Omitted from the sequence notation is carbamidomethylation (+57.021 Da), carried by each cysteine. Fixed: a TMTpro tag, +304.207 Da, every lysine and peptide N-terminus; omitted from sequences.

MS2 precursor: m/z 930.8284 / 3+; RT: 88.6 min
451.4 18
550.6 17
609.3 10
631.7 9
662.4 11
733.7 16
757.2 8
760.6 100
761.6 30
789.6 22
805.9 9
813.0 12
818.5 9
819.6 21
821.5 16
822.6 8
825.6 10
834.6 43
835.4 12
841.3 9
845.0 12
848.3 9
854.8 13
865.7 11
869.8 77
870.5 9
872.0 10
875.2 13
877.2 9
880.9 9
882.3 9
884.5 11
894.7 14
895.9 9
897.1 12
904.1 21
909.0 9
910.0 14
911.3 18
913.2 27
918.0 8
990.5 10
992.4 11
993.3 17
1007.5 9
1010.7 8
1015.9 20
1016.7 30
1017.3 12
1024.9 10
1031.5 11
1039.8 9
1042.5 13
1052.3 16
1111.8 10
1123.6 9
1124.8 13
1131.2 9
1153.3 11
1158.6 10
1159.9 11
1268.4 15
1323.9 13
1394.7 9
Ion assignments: {"y4": 760.6, "b14++": 869.8, "b13++": 834.6, "y4 13C": 761.6, "y1": 451.4, "y2": 550.6, "b5": 821.5, "b10": 1323.9, "b10++": 662.4, "a3": 609.3, "y7": 1123.6, "b5 13C": 822.6}
Candidate: GCDALNSSLTCLAAEYPIVK
ID confidence: very likely
Chemical formula: C109[13C]14H202N26[15N]4O38S2
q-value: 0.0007
Source protein: Phosducin (PDC, P20941)
Species: Homo sapiens

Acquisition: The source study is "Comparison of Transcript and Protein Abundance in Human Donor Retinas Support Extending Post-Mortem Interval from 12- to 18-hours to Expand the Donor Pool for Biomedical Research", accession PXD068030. Derived from Homo sapiens. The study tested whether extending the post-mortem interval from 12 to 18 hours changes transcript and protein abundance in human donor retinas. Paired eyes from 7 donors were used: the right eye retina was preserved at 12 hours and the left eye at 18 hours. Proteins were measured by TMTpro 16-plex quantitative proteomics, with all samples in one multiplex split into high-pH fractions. Experimental condition: material: retina (macular punch inferior to fovea); mixed in multiplex: post-mortem interval 12 h and 18 h, 7 donors; fraction: high pH fraction 90% acetonitrile. The protease here was trypsin. Instrument: Orbitrap Eclipse, CID. Fragments were measured at unit resolution, so match them within 0.5 m/z.